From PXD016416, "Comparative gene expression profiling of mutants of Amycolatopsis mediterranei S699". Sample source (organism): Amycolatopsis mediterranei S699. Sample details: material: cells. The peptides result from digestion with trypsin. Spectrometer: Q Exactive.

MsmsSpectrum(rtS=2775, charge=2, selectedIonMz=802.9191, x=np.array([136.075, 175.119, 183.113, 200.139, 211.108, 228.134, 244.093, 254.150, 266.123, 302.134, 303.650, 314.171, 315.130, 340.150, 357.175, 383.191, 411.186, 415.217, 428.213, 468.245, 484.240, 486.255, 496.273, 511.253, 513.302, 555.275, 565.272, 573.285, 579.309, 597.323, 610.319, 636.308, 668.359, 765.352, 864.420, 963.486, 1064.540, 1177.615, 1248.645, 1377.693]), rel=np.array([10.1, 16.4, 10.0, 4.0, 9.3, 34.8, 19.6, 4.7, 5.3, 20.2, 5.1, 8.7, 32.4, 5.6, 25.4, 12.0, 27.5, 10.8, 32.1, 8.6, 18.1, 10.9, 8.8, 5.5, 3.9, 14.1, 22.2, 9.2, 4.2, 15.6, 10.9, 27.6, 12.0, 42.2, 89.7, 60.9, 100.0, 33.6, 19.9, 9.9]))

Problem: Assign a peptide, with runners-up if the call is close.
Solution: {"LNEALTVVEAGGFER": "very strong"}

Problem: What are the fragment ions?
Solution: 175.119 -> y1 | 200.139 -> a2 | 211.108 -> b2-NH3 | 228.134 -> b2 | 244.093 -> int. NE | 314.171 -> int. EAL | 315.130 -> int. NEA | 340.150 -> b3-NH3 | 357.175 -> b3 | 411.186 -> b4-NH3 | 415.217 -> int. EALT | 428.213 -> b4 | 565.272 -> y5 | 636.308 -> y6 | 765.352 -> y7 | 864.420 -> y8 | 963.486 -> y9 | 1064.540 -> y10 | 1177.615 -> y11 | 1248.645 -> y12 | 1377.693 -> y13

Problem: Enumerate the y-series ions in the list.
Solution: y1, y5, y6, y7, y8, y9, y10, y11, y12 and y13.

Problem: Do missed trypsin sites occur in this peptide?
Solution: No missed sites.

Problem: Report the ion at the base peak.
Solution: Ion: y10. m/z: 1064.540. Corresponds to the last 10 residues (TVVEAGGFER), charge 1+.

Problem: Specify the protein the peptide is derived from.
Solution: AAA ATPase forming ring-shaped complexes (arc, A0A9R0NZF4), residues 109 to 123.